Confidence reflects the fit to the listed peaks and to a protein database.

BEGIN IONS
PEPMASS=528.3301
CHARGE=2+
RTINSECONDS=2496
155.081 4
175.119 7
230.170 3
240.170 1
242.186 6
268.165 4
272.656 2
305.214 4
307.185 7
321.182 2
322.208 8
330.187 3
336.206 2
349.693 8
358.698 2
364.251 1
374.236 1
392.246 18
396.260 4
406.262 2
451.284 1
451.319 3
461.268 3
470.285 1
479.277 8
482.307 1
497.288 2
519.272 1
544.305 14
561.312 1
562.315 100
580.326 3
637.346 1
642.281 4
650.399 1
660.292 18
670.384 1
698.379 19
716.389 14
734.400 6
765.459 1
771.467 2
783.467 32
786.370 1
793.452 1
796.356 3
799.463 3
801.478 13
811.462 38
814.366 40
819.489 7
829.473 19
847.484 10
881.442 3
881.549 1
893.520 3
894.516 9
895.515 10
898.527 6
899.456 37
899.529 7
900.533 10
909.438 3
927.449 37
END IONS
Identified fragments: nothing assigned
Proposed sequence: not identified
Precursor neutral mass: 1054.646 Da

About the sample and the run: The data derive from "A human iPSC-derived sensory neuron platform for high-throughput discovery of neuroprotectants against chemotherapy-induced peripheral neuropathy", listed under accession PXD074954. This one is from Homo sapiens. Sample conditions: run type: fraction series; extract: Fe-NTA phosphopeptide enrichment; fraction: 4. The protease here was trypsin. For these measurements the instrument was Orbitrap Ascend and fragmentation was done by HCD.